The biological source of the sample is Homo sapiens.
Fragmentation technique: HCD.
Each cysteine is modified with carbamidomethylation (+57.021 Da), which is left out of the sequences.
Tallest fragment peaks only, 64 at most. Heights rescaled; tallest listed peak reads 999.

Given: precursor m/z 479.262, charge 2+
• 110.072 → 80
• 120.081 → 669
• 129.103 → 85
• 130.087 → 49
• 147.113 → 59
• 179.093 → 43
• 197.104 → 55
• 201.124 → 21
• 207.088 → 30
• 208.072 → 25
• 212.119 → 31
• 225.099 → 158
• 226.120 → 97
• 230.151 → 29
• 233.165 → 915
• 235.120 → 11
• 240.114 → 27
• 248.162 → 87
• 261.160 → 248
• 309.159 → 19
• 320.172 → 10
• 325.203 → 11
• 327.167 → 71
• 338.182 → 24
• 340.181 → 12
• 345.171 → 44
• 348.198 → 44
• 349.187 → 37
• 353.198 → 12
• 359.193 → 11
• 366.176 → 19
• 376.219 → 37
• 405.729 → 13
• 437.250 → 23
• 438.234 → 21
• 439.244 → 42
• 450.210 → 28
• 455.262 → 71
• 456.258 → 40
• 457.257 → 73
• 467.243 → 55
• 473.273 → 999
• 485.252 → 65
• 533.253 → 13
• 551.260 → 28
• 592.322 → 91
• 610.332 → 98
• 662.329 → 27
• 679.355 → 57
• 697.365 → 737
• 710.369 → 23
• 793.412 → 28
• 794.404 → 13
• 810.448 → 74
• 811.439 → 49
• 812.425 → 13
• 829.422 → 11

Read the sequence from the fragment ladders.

The precursor m/z of 479.262 at charge 2+ translates to a neutral mass of 956.509 Da.

y ladder from the C-terminus, baseline water + proton = 19.018:
y1 147.113: +128.095 = K
y2 248.162: +101.049 = T
y3 376.219: +128.057 = Q
y4 473.273: +97.054 = P
y5 610.332: +137.059 = H
y6 697.365: +87.033 = S
y7 810.448: +113.083 = L/I
Remaining mass between the last y ion and MH+: 147.07 = F

Take a proton (1.007) as the start and read the b series from the N-terminus:
b2 261.160: +260.153 = maybe F + L/I; order not shown
b4 485.252: +224.092 = maybe H + S; order not shown
b6 710.369: +225.117 = maybe P + Q; order not shown
Step from the last b ion to MH+ less water: 229.14 = maybe K + T; order not shown

The matching peptide is FLSHPQTK; 956.508 Da is its calculated mass. Telling L from I takes more than these masses.

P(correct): 99%
Peak labels: {"473.273": "y4", "233.165": "a2", "697.365": "y6", "120.081": "imm(F)", "261.160": "b2", "225.099": "int(SH)", "610.332": "y5", "226.120": "int(PQ)", "592.322": "y5-H2O", "248.162": "y2", "129.103": "y1-H2O", "110.072": "imm(H)", "810.448": "y7", "457.257": "a4", "327.167": "int(PQT)", "455.262": "y4-H2O", "485.252": "b4", "147.113": "y1", "679.355": "y6-H2O", "197.104": "int(SH-CO)", "467.243": "b4-H2O", "130.087": "y1-NH3", "349.187": "y6^2", "376.219": "y3", "207.088": "int(SH-H2O)", "230.151": "y2-H2O", "450.210": "int(SHPQ)", "338.182": "int(LSH)", "710.369": "b6", "201.124": "int(LS)", "309.159": "int(PQT-H2O)", "405.729": "y7^2", "340.181": "y6-H2O^2", "359.193": "y3-NH3", "235.120": "int(HP)", "320.172": "int(LSH-H2O)"}